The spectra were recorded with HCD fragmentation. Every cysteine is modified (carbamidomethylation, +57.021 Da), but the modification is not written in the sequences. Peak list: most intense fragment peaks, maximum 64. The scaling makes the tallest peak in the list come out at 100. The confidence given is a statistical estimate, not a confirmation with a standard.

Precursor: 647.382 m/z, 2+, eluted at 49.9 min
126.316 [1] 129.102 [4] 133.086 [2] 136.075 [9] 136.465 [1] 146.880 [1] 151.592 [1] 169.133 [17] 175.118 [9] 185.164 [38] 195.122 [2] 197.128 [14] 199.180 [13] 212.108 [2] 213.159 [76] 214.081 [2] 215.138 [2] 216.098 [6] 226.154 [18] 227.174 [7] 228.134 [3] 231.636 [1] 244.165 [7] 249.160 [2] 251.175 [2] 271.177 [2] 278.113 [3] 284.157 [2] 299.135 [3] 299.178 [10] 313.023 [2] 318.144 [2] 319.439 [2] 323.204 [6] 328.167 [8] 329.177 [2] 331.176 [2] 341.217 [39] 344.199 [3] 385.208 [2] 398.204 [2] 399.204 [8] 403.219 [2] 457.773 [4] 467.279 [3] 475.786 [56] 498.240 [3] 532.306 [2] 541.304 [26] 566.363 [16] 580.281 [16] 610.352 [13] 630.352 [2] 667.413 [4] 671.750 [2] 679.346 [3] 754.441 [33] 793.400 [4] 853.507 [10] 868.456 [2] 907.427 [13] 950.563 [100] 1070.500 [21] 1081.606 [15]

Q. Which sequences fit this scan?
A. VLMPVSTPKPPK (99%)

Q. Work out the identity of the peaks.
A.
129.102 y1-H2O
169.133 internal PV-CO
185.164 a2
197.128 internal PV
213.159 b2
226.154 y2-H2O
244.165 y2
284.157 internal PVS
323.204 y3-H2O
328.167 internal MPV
341.217 y3
344.199 b3
385.208 internal PVST
475.786 y9 2+
532.306 y10-H2O 2+
541.304 y10 2+
566.363 y5
610.352 internal PVSTPK
667.413 y6
754.441 y7
853.507 y8
950.563 y9
1081.606 y10

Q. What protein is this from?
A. Glucocorticoid modulatory element-binding protein 1 (GMEB1, Q9Y692), residues 367 to 378.

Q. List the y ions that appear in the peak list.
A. y2, y3, y5, y6, y7, y8, y9 and y10.

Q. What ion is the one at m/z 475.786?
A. Assignment for m/z 475.786: y9 2+, i.e. the last 9 residues (PVSTPKPPK), charge 2+.

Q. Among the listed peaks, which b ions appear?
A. b2 and b3.